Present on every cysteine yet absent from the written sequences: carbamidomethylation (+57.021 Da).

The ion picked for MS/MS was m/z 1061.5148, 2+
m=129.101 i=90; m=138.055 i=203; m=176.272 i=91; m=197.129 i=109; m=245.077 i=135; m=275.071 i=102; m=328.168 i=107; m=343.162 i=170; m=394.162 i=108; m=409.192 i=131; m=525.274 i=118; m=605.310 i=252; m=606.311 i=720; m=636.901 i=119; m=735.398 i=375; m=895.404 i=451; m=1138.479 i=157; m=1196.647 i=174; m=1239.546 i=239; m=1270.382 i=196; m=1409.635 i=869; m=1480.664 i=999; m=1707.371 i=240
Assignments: 895.404 [y7] | 1138.479 [y9] | 1239.546 [y10] | 1409.635 [y12] | 1480.664 [y13] | 343.162 [b4] | 525.274 [b6-H2O]
Top hit: AGVDVTVAGLTENPYVNCSR - 90%
Mods: only the fixed ones; Chemical formula: C89H144N26O32S; Precursor mass error: -0.5 ppm; Explained intensity: 49%; Bonds covered: 6 of 19; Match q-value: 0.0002; Organism: Apis mellifera; Observed mass: 2121.015 Da; Residues whose order the peaks leave open: A1-D4, V5-V7, G9-L10, E12-N13, P14-R20

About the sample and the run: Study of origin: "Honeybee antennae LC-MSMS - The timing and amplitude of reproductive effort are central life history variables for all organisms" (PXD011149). This one is from Apis mellifera. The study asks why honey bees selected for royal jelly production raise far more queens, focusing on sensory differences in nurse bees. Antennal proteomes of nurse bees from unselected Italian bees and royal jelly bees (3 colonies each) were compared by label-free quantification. Digest: trypsin. Analysis was carried out on Q Exactive.